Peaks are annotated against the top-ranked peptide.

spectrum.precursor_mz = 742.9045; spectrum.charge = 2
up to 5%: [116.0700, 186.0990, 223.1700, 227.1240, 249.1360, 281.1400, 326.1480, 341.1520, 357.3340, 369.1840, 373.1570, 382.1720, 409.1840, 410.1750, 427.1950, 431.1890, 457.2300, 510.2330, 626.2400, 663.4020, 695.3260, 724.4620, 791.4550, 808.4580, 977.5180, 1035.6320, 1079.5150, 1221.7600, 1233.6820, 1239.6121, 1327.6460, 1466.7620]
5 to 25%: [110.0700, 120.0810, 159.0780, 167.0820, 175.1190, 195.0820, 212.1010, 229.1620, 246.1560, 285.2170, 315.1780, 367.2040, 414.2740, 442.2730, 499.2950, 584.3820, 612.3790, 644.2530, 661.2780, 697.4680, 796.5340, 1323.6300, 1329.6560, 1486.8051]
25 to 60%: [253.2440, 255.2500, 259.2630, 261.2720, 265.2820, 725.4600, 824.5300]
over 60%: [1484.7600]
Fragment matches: 661.28 [y6]; 442.27 [b1 +[+304.2071]-H]; 499.30 [b2 +G]; 612.38 [b3 +L]; 725.46 [b4 +L]; 824.53 [b5 +V]; 1035.63 [b7 +PN]; 644.25 [y6-17]; 1233.68 [b9-17]; 414.27 [a1]; 584.38 [a3]; 697.47 [a4]; 796.53 [a5]; 326.15 [int. PNN]; 427.20 [int. PNNT]; 431.19 [int. NNTT]; 110.07 [imm H]
Likeliest peptide: [+304.2071]-HGLLVPNNTTD (confidence 0.99)
Modified residues: a TMTpro tag on the N-terminus
Molecular formula: C58[13C]7H106N16[15N]2O21
Monoisotopic mass: 1483.7955 Da
Precursor mass error: -0.7 ppm
Peptide ends: one end was not made by the enzyme
Order not fixed by the main ion series: P6-N7, N8-D11

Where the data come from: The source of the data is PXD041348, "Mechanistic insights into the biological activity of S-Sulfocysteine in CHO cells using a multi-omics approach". This one is from Cricetulus griseus. Sample conditions: run type: fraction series; strain: CHO-K1 GS; material: cells; extract: tryptic peptides, high pH reversed-phase fraction; fraction: fraction 2. enzyme=trypsin. Instrument for these spectra: timsTOF Pro.